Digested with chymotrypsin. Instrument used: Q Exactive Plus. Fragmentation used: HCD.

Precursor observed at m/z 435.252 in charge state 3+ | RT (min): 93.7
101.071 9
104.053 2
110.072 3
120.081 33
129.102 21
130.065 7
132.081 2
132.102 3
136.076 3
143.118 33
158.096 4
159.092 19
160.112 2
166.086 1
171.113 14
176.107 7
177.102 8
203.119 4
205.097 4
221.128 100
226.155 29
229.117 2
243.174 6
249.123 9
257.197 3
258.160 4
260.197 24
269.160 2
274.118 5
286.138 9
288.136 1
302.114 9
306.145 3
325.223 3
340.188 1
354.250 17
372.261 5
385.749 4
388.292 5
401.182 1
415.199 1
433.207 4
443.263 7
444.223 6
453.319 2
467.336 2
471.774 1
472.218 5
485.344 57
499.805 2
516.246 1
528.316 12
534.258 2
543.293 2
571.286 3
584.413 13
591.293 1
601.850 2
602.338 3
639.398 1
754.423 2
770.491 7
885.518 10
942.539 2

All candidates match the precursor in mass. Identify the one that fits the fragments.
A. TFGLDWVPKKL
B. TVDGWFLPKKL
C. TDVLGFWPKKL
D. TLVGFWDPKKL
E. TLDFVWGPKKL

Result: A, TFGLDWVPKKL.

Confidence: high, 99%
Fragment ions: 120.081: immonium F, 132.102: y1, 143.118: GL-CO internal, 159.092: immonium W, 171.113: GL internal, 177.102: FG-CO internal, 205.097: FG internal, 221.128: a2, 226.155: PK internal, 229.117: LD internal, 243.174: y4^2, 249.123: b2, 257.197: KK internal, 260.197: y2, 274.118: DW-CO internal, 286.138: GLD internal, 288.136: b3-H2O, 302.114: DW internal, 306.145: b3, 325.223: VPK internal, 354.250: PKK internal, 385.749: y6^2, 388.292: y3, 401.182: DWV internal, 415.199: LDW internal, 433.207: FGLD internal, 443.263: y7^2, 453.319: VPKK internal, 467.336: y4-H2O, 472.218: GLDW internal, 485.344: y4, 499.805: y8^2, 516.246: b5-H2O, 528.316: y9^2, 534.258: b5, 584.413: y5, 601.850: y10^2, 770.491: y6, 885.518: y7